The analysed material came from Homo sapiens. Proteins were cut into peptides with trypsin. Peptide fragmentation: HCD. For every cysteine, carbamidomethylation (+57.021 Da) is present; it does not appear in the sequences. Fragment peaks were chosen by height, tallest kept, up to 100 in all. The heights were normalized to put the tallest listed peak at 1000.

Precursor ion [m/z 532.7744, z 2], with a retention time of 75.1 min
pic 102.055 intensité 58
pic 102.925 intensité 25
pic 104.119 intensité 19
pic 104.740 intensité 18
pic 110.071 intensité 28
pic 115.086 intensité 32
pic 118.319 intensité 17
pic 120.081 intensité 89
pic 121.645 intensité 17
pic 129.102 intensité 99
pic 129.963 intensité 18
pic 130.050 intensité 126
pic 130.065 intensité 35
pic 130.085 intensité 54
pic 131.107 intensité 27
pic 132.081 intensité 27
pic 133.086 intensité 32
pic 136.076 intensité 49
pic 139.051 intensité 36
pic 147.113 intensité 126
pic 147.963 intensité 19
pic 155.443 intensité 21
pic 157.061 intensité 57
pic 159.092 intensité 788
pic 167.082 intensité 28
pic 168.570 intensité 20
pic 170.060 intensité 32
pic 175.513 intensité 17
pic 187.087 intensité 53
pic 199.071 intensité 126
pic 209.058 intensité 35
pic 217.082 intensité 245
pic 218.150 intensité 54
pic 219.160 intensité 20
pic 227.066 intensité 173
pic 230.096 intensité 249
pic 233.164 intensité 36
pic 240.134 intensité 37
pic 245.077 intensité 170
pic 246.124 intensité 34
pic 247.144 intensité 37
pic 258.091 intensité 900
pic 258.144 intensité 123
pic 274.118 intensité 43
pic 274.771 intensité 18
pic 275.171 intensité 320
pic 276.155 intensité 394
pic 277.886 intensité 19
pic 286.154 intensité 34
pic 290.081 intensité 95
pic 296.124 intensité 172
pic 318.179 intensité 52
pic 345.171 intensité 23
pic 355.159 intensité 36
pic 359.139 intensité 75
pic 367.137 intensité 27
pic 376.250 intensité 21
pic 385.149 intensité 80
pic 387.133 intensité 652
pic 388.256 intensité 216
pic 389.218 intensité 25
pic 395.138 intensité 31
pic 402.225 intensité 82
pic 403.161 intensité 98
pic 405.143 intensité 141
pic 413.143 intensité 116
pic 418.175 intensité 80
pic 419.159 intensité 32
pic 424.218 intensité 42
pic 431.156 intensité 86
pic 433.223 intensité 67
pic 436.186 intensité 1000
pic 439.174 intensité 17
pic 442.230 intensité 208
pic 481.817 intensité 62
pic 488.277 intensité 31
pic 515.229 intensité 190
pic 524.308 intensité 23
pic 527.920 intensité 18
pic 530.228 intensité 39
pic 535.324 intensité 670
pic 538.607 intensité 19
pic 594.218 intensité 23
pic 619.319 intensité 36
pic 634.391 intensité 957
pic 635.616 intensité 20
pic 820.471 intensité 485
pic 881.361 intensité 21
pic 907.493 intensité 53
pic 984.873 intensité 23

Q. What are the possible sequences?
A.
* [Acetyl]-DSWVFIGAK, 0.99

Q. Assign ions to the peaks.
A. 147.113 [y(1) +K] | 218.150 [y(2) +A] | 275.171 [y(3) +G] | 388.256 [y(4) +I] | 535.324 [y(5) +F] | 634.391 [y(6) +V] | 820.471 [y(7) +W] | 245.077 [b(2) +[Acetyl]-DS] | 431.156 [b(3) +W] | 530.228 [b(4) +V] | 129.102 [y(1)-H2O] | 130.085 [y(1)-NH3] | 258.144 [y(3)-NH3] | 402.225 [y(7)-NH3^2] | 227.066 [b(2)-H2O] | 413.143 [b(3)-H2O] | 130.050 [a(1)] | 217.082 [a(2)] | 403.161 [a(3)] | 246.124 [int(SW-CO)] | 247.144 [int(VF)] | 274.118 [int(SW)] | 286.154 [int(WV)] | 318.179 [int(FIG)] | 389.218 [int(FIGA)] | 433.223 [int(WVF)] | 120.081 [immonium F] | 159.092 [immonium W]

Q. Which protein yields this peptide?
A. Protein FAM3D (FAM3D, Q96BQ1), residues 177 to 185.